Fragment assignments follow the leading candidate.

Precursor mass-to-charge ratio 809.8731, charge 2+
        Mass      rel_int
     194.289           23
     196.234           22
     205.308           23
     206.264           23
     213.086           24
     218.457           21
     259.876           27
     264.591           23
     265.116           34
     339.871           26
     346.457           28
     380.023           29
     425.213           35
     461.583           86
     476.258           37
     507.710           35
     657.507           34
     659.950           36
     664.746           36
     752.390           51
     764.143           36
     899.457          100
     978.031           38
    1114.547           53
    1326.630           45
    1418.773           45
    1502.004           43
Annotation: 425.213: y3 +YSR, 752.390: y6 +DVI, 899.457: y7 +F, 1114.547: y9 +NT, 1326.630: y11 +PD, 265.116: a2
Potential peptides:
1. EYPDNTFDVIYSR (good)
PTMs: none | Precursor error: +0.3 ppm | Intensity explained: 31% | Cleavages seen: 5 of 12 | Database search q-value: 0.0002 | Observed mass: 1617.732 Da | Residues whose order the peaks leave open: E1-Y2, P3-D4, N5-T6, D8-I10, Y11-R13

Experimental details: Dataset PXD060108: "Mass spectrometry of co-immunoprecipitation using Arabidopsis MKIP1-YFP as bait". The sample under study is from Arabidopsis thaliana. Sample conditions: strain: Col-0; extract: anti-YFP co-immunoprecipitate. The digestion used trypsin. Spectra were acquired on Q Exactive. The peak lists were processed by MaxQuant, which moves fragments of known charge to their 1+ m/z.